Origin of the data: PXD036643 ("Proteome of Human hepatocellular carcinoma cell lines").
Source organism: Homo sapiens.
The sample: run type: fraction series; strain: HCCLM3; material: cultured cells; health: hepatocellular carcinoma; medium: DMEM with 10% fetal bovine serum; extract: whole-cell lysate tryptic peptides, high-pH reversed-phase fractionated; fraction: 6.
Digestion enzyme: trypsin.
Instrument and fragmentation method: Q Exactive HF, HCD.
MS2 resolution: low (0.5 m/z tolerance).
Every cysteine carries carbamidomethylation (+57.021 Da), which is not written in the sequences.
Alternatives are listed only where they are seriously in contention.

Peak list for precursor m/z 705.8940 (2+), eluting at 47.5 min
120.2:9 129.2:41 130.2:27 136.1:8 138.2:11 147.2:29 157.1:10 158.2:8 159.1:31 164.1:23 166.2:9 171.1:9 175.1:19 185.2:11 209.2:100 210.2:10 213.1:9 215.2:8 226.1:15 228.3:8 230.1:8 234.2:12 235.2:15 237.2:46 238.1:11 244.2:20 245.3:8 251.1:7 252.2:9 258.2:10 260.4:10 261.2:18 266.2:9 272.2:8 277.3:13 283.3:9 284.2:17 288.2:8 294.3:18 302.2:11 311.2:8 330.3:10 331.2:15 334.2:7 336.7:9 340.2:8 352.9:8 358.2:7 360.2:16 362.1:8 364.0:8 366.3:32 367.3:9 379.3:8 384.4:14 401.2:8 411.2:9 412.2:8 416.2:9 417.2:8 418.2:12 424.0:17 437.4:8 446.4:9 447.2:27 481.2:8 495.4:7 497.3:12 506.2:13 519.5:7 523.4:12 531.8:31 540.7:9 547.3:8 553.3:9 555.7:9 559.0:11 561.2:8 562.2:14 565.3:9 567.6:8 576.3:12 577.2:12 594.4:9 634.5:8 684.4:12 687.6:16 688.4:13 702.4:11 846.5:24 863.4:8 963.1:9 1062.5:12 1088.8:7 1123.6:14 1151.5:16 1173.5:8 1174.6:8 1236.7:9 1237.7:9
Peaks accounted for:
120.2,immonium F
129.2,y1-H2O+
147.2,y1+
260.4,y2+
266.2,a2+
277.3,b2-NH3+
294.3,b2+
331.2,y3+
340.2,y6++
401.2,y4-NH3+
418.2,y4+
506.2,b4+
565.3,y5+
846.5,b7+
1151.5,b10+
Putative peptide: HRPDLINFSALK
Match confidence: very strong
Precursor error: -3.2 ppm | Backbone bonds with an ion: 8 of 11 | Residues the ladder does not order: H1-R2, P3-D4